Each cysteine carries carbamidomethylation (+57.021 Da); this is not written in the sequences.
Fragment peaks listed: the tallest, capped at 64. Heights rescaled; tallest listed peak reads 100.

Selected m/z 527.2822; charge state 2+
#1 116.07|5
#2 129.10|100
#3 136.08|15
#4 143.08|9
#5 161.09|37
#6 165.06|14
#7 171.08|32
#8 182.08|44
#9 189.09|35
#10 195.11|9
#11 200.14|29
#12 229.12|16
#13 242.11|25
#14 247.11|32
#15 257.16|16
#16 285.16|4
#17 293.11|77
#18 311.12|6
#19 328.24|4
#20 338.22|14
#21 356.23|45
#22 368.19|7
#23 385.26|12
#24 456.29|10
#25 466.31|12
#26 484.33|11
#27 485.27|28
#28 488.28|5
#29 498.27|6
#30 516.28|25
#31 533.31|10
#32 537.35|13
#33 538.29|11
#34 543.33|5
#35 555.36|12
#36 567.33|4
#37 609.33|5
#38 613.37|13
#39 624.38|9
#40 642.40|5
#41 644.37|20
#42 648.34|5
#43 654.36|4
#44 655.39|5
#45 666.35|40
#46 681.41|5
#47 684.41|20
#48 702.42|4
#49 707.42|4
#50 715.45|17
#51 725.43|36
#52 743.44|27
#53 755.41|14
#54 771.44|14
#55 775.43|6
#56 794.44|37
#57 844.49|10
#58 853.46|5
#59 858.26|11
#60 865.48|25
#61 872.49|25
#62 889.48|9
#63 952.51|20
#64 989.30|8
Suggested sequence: TSAKGAKVEY
Match confidence: 0.99
Molecular formula: C46H76N12O16; Precursor mass error: -0.4 ppm; Species: Caenorhabditis elegans; Precursor neutral mass: 1052.550 Da
Labelled peaks:
#1 116.07|5 <?>
#2 129.10|100 <?>
#3 136.08|15 <Y immonium>
#4 143.08|9 <?>
#5 161.09|37 <a2>
#6 165.06|14 <?>
#7 171.08|32 <b2-H2O>
#8 182.08|44 <y1>
#9 189.09|35 <b2>
#10 195.11|9 <?>
#11 200.14|29 <int AK>
#12 229.12|16 <int VE>
#13 242.11|25 <b3-H2O>
#14 247.11|32 <?>
#15 257.16|16 <int AKG>
#16 285.16|4 <?>
#17 293.11|77 <y2-H2O>
#18 311.12|6 <y2>
#19 328.24|4 <?>
#20 338.22|14 <?>
#21 356.23|45 <int GAKV>
#22 368.19|7 <?>
#23 385.26|12 <int KGAK>
#24 456.29|10 <?>
#25 466.31|12 <?>
#26 484.33|11 <?>
#27 485.27|28 <?>
#28 488.28|5 <a6>
#29 498.27|6 <b6-H2O>
#30 516.28|25 <b6>
#31 533.31|10 <?>
#32 537.35|13 <?>
#33 538.29|11 <y4>
#34 543.33|5 <?>
#35 555.36|12 <?>
#36 567.33|4 <?>
#37 609.33|5 <y5>
#38 613.37|13 <?>
#39 624.38|9 <?>
#40 642.40|5 <?>
#41 644.37|20 <b7>
#42 648.34|5 <y6-H2O>
#43 654.36|4 <?>
#44 655.39|5 <?>
#45 666.35|40 <y6>
#46 681.41|5 <?>
#47 684.41|20 <?>
#48 702.42|4 <?>
#49 707.42|4 <?>
#50 715.45|17 <a8>
#51 725.43|36 <b8-H2O>
#52 743.44|27 <b8>
#53 755.41|14 <?>
#54 771.44|14 <?>
#55 775.43|6 <?>
#56 794.44|37 <y7>
#57 844.49|10 <a9>
#58 853.46|5 <?>
#59 858.26|11 <?>
#60 865.48|25 <y8>
#61 872.49|25 <b9>
#62 889.48|9 <?>
#63 952.51|20 <y9>
#64 989.30|8 <?>

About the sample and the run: Organism(s): Caenorhabditis elegans. Sample details: strain: syp-4::ha(ie29); gfp::cosa-1(meIs8); genotype: HA-tagged SYP-4, GFP-tagged COSA-1; material: meiotic nuclei from germline; time: young adult (48 hours after L1); medium: peptone-enriched nematode growth medium with E. coli OP50; treatment: bait: anti-HA antibody (SYP-4::HA); extract: anti-HA immunoprecipitation, in-gel digestion. The protease used was chymotrypsin.